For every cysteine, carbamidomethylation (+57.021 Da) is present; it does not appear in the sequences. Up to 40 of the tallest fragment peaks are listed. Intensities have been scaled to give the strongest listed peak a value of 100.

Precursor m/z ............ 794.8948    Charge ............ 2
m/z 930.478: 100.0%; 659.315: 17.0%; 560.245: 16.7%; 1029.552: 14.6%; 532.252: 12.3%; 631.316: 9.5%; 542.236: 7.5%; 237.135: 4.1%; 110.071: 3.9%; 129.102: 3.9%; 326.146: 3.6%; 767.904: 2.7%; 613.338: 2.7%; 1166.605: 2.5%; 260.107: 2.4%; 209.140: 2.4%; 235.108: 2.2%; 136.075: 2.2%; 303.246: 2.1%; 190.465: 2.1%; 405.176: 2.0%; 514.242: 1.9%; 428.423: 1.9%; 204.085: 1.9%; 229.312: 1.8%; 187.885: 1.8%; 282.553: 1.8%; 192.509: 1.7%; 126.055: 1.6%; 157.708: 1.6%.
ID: YASTHVPNSPFNVR (very likely, 90%)
PTMs: none
Elemental formula: C71H105N21O21
Monoisotopic mass: 1587.7794 Da
Precursor mass error: -2.7 ppm
Bonds covered: 4 of 13
Protein match: Calponin-homology (CH) domain-containing protein (NEMVEDRAFT_v1g239614, A7RNL3)
Measured neutral mass: 1587.775 Da
Order taken from the database: Y1-A2, S3-T4, P7-R14
Labelled peaks:
y8 930.478
y9 1029.552
y10 1166.605
b2 235.108
b5 560.245
b6 659.315
b4-18 405.176
b5-18 542.236
a5 532.252
a6 631.316
HV-28 internal 209.140
HV internal 237.135
STH internal 326.146
H immonium 110.071
Y immonium 136.075

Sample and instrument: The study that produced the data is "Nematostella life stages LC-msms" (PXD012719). Taxon: Nematostella vectensis. Digested with trypsin. The instrument used was Q Exactive. Where isotope peaks gave a fragment's charge, it was converted to its singly charged m/z.